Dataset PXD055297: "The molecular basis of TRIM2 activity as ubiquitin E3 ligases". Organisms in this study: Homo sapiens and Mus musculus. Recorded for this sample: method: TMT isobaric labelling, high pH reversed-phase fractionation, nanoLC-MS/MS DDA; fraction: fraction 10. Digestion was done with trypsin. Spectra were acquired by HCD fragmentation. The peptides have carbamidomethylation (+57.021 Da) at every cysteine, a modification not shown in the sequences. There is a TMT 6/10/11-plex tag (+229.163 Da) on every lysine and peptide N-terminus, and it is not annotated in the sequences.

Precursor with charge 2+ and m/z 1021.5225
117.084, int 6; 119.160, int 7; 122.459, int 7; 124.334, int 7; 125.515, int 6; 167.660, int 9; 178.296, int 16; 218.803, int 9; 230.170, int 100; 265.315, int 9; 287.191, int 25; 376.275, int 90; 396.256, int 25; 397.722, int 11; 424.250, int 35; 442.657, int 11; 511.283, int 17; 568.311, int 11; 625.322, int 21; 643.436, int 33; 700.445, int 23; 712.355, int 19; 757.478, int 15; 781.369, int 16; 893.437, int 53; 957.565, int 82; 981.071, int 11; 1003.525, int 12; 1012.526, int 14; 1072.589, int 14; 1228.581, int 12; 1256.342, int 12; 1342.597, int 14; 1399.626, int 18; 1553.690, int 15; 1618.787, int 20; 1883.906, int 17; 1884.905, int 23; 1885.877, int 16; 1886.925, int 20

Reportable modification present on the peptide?
No modification to report.

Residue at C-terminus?
That is lysine (K).

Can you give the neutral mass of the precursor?
2041.030 Da, where the mass equals 2 times (m/z − 1.00728).

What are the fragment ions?
376.275 is y1, 643.436 is y4, 700.445 is y5, 757.478 is y6, 1072.589 is y11, 1618.787 is y19, 287.191 is b1, 424.250 is b2, 511.283 is b3, 568.311 is b4, 625.322 is b5, 712.355 is b6, 1342.597 is b16, 1399.626 is b17, 1553.690 is b19, 781.369 is b7-H2O, 396.256 is a2, 1012.526 is parent-H2O++, 230.170 is intact tag

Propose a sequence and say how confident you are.
GHSGGSSGGGGGGSGGGPGIK
Estimated probability: 0.99
Close rivals: none

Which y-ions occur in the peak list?
y1, y4, y5, y6, y11 and y19.

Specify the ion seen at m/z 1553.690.
The peak at m/z 1553.690 is assigned to b19, which represents the first 19 residues (GHSGGSSGGGGGGSGGGPG), charge 1+.